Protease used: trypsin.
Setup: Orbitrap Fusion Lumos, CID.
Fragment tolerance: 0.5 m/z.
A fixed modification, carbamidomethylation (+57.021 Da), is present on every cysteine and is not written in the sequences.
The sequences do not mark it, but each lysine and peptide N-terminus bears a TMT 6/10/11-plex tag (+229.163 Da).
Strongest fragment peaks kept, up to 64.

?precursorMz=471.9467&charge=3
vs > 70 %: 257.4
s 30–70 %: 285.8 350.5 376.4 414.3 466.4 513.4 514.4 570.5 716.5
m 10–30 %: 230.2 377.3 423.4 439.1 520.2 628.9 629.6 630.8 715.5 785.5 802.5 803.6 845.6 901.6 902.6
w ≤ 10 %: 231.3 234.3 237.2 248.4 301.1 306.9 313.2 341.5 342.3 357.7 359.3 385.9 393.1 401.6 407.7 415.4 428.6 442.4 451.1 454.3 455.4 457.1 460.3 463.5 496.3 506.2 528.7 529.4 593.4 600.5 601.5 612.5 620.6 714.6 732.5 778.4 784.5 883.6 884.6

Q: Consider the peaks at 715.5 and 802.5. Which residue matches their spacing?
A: Subtraction gives 87.0, which matches the residue mass of serine (S) (87.0).

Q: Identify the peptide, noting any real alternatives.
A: ALWDSVHK (secure)

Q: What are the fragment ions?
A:
mz,ion
376.4,y1
513.4,y2
257.4,y2++
612.5,y3
306.9,y3++
350.5,y4++
414.3,b2
600.5,b3
715.5,b4
802.5,b5
901.6,b6
520.2,b7++
883.6,b6-H2O
466.4,precursor-H2O+++
377.3,y1 M+1
415.4,b2 M+1

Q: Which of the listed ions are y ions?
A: y1, y2, y3 and y4.

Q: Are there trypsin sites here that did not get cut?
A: No, none.

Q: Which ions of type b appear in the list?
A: b2, b3, b4, b5, b6 and b7.

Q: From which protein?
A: Centromere protein L (CENPL, Q8N0S6), residues 263 to 270.